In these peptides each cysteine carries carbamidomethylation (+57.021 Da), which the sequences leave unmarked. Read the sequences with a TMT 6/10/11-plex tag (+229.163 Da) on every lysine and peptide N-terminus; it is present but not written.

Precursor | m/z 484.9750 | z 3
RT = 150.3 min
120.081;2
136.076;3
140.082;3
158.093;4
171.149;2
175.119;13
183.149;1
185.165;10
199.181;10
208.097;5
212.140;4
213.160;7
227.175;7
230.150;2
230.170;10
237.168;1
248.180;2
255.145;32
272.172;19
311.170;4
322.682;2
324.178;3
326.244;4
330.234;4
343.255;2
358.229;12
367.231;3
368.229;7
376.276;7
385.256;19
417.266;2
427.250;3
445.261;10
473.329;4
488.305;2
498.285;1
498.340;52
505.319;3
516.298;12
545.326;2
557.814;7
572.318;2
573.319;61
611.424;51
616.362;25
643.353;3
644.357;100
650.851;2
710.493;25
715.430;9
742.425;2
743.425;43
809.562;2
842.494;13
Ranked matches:
1) QSAGAVVIILPR (high, 99%)
Molecular formula: C63[13C]4H118N17[15N]O17
Precursor mass error: +0.3 ppm
Explained intensity: 89%
Source protein: BOS complex subunit NCLN (NCLN, Q969V3)
Protein's organism: Homo sapiens
Measured neutral mass: 1451.903 Da
Explained peaks:
y1-NH3: 158.09
y1: 175.12
internal VI-CO: 185.17
internal II-CO: 199.18
internal VI: 213.16
internal II: 227.18
whole tag: 230.17
y2-NH3: 255.15
y2: 272.17
internal VII: 326.24
a1: 330.23
b1: 358.23
y3-NH3: 368.23
y3: 385.26
a2: 417.27
b2-H2O: 427.25
b2: 445.26
a3: 488.31
b3-H2O: 498.29
y4: 498.34
b3: 516.30
a4: 545.33
b4: 573.32
y5: 611.42
a5: 616.36
b5: 644.36
y6: 710.49
a6: 715.43
b6: 743.43
y7: 809.56
b7: 842.49

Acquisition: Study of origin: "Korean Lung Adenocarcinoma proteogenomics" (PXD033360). organism=Homo sapiens. Proteins were proteolysed with trypsin. Instrument: Q Exactive, HCD.